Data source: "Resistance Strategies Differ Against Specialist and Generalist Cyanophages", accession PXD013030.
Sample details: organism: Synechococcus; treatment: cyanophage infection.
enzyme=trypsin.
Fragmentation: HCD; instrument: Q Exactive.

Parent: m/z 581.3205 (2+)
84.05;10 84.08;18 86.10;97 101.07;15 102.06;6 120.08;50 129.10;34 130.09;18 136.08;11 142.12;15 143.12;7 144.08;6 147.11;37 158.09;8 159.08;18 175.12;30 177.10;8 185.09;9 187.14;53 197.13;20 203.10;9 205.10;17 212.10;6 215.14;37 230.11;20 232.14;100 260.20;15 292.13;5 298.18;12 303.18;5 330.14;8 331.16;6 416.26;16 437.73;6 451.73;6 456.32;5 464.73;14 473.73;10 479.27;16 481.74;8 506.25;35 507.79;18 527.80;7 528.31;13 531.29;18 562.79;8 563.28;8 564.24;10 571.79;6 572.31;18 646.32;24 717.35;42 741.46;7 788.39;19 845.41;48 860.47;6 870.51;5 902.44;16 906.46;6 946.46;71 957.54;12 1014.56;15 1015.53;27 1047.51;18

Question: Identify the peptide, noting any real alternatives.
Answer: FGSEERPVLK, probability 99%

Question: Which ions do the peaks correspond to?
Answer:
84.05 → E-18 immonium
84.08 → K-17 immonium
86.10 → L/I immonium
102.06 → E immonium
120.08 → F immonium
129.10 → y_1-18
130.09 → y_1-17
147.11 → y_1
177.10 → a_2
205.10 → b_2
260.20 → y_2
292.13 → b_3
451.73 → b_8(2+)
456.32 → y_4
479.27 → y_8(2+)
507.79 → y_9(2+)
572.31 → p-18(2+)
741.46 → y_6
870.51 → y_7
902.44 → b_8
957.54 → y_8
1014.56 → y_9
1015.53 → b_9

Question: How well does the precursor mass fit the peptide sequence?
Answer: Against the calculated m/z of 581.3168, the error is +6.4 ppm.

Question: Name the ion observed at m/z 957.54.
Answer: The ion y_8 gives the peak at m/z 957.54; it corresponds to the last 8 residues (SEERPVLK), charge 1+.

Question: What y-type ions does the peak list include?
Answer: y1, y2, y4, y6, y7, y8 and y9.

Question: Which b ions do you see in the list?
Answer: b2, b3, b8 and b9.